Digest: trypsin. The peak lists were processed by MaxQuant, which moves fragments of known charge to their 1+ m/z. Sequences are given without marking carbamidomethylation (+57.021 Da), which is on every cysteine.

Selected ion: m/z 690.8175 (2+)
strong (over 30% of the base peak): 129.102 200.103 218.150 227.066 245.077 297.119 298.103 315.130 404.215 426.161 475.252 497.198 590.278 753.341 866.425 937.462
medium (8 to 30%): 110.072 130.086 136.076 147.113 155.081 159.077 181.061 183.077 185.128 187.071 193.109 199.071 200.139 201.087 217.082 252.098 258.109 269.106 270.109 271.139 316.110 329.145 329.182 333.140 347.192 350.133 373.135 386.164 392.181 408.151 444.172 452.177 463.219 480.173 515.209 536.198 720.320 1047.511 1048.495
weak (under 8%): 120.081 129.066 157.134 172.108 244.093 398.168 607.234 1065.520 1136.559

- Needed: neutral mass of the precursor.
  1379.620 Da, found by subtracting 1.00728 from the m/z and multiplying the difference by 2.

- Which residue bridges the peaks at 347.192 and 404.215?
  Observed 57.023, residue mass 57.021, matched to glycine (G).

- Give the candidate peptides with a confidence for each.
  EDAQALYDAGEAK (confidence 0.99)

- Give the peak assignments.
  147.113 → y1
218.150 → y2
347.192 → y3
404.215 → y4
475.252 → y5
590.278 → y6
753.341 → y7
866.425 → y8
937.462 → y9
1065.520 → y10
1136.559 → y11
245.077 → b2
316.110 → b3
444.172 → b4
515.209 → b5
129.102 → y1-H2O
130.086 → y1-NH3
200.139 → y2-H2O
329.182 → y3-H2O
1047.511 → y10-H2O
1048.495 → y10-NH3
227.066 → b2-H2O
298.103 → b3-H2O
426.161 → b4-H2O
497.198 → b5-H2O
217.082 → a2
129.066 → int AG
157.134 → int AL-CO
159.077 → int DA-CO
172.108 → int AQ-CO
183.077 → int EA-H2O
185.128 → int AL
187.071 → int DA
200.103 → int AQ
201.087 → int EA
244.093 → int DAG
258.109 → int AGE
271.139 → int AQA
315.130 → int DAQ
329.145 → int AGEA
350.133 → int YDA
373.135 → int DAGE
386.164 → int DAQA
392.181 → int LYD
463.219 → int ALYD
136.076 → immonium Y

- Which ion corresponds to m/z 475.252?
  m/z 475.252 corresponds to y5, i.e. the last 5 residues (AGEAK), charge 1+.

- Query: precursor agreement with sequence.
  Referenced to the computed m/z of 690.8175, the error is 0.0 ppm.